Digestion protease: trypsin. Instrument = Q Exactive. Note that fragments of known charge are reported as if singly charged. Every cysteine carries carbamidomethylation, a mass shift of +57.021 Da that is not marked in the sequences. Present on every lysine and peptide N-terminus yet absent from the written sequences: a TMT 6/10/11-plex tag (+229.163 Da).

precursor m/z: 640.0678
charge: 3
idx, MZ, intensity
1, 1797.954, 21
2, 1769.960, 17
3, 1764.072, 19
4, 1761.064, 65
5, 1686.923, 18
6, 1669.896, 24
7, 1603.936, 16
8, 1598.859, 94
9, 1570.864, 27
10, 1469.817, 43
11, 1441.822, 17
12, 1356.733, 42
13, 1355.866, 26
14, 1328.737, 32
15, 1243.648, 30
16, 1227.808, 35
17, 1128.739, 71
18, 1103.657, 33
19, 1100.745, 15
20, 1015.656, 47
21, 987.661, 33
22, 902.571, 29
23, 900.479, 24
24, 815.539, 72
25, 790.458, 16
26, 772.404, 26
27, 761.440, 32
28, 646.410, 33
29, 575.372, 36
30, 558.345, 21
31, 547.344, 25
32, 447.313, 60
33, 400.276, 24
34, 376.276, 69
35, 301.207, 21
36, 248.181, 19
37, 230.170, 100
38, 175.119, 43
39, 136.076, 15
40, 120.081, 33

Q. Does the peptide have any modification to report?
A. Nope.

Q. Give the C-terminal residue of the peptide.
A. Arginine (R).

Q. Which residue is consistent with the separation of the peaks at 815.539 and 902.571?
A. The step is 87.032; serine (S) has residue mass 87.032 and matches it.

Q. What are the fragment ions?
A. 175.119 (y1 +R); 790.458 (y6); 1103.657 (y9 +SLL); 815.539 (b3 +LKD); 902.571 (b4 +S); 1015.656 (b5 +L); 1128.739 (b6 +L); 1227.808 (b7 +V); 1355.866 (b8 +Q); 987.661 (a5); 1100.745 (a6); 120.081 (imm(F)); 230.170 (intact tag)

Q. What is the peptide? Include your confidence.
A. LKDSLLVQQLFR, probability 99%

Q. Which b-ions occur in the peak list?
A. b3, b4, b5, b6, b7 and b8.

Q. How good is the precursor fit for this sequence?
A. We calculate m/z 640.0678, so the error is -0.1 ppm.

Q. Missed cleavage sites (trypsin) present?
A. 1 altogether: after K2.